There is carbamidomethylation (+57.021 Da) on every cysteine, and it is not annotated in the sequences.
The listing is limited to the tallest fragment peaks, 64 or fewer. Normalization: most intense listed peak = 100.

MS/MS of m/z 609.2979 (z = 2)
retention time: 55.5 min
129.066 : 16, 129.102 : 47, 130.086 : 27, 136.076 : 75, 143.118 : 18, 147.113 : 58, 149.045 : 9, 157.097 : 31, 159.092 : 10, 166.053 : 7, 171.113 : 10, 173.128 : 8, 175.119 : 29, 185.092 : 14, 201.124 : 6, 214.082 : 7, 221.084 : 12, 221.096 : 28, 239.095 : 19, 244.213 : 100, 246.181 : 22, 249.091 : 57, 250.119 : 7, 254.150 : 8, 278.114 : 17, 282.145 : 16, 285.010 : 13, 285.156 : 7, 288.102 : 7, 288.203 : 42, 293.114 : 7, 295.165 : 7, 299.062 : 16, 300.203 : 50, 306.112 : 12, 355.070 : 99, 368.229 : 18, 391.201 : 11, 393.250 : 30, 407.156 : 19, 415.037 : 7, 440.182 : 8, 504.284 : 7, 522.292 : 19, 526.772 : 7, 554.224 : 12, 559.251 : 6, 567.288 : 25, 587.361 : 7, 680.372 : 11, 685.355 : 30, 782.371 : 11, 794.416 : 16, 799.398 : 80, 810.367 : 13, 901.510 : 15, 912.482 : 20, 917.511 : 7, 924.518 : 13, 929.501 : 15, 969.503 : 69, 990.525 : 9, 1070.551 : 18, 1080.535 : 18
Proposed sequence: M[+15.9949]TGINYEFVK - 0.99
Modified residues: oxidation on M1; Chemical formula: C55H84N12O17S; Calculated mass: 1216.5798 Da; Precursor mass error: +1.2 ppm; Bond coverage: 9 of 9; Protein match: Serine-threonine-isoleucine rich protein (EHI_098510, C4LXD1); Residues: 1339-1348; Residues the ladder does not order: none
Labelled peaks:
129.066 : 16 "unknown", 129.102 : 47 "y1-H2O", 130.086 : 27 "y1-NH3", 136.076 : 75 "imm. Y", 143.118 : 18 "internal-GI-CO", 147.113 : 58 "y1", 149.045 : 9 "unknown", 157.097 : 31 "unknown", 159.092 : 10 "unknown", 166.053 : 7 "unknown", 171.113 : 10 "internal-GI", 173.128 : 8 "unknown", 175.119 : 29 "unknown", 185.092 : 14 "b2-CH4SO", 201.124 : 6 "unknown", 214.082 : 7 "unknown", 221.084 : 12 "unknown", 221.096 : 28 "a2", 239.095 : 19 "unknown", 244.213 : 100 "unknown", 246.181 : 22 "y2", 249.091 : 57 "b2", 250.119 : 7 "unknown", 254.150 : 8 "unknown", 278.114 : 17 "a3", 282.145 : 16 "unknown", 285.010 : 13 "unknown", 285.156 : 7 "internal-GIN", 288.102 : 7 "b3-H2O", 288.203 : 42 "unknown", 293.114 : 7 "internal-YE", 295.165 : 7 "unknown", 299.062 : 16 "unknown", 300.203 : 50 "unknown", 306.112 : 12 "b3", 355.070 : 99 "unknown", 368.229 : 18 "unknown", 391.201 : 11 "y6-H2O^2", 393.250 : 30 "y3", 407.156 : 19 "internal-NYE", 415.037 : 7 "unknown", 440.182 : 8 "internal-YEF", 504.284 : 7 "y4-H2O", 522.292 : 19 "y4", 526.772 : 7 "y9-H2O^2", 554.224 : 12 "internal-NYEF", 559.251 : 6 "unknown", 567.288 : 25 "unknown", 587.361 : 7 "unknown", 680.372 : 11 "unknown", 685.355 : 30 "y5", 782.371 : 11 "y6-NH3", 794.416 : 16 "unknown", 799.398 : 80 "y6", 810.367 : 13 "unknown", 901.510 : 15 "unknown", 912.482 : 20 "y7", 917.511 : 7 "unknown", 924.518 : 13 "unknown", 929.501 : 15 "unknown", 969.503 : 69 "y8", 990.525 : 9 "unknown", 1070.551 : 18 "y9", 1080.535 : 18 "unknown"

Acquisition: This sample is of Entamoeba histolytica HM-1:IMSS origin. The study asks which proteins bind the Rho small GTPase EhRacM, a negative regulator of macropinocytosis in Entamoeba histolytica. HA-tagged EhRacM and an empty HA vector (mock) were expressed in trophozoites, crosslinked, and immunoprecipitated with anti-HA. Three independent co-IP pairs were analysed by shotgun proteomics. The sample: strain: HM-1:IMSS; material: trophozoites; genotype: HA-EhRacM overexpression; treatment: DSP crosslinking; medium: BIS medium; extract: anti-HA co-immunoprecipitation eluate. The proteins had been digested by trypsin. Analysis was carried out on Orbitrap Fusion Lumos.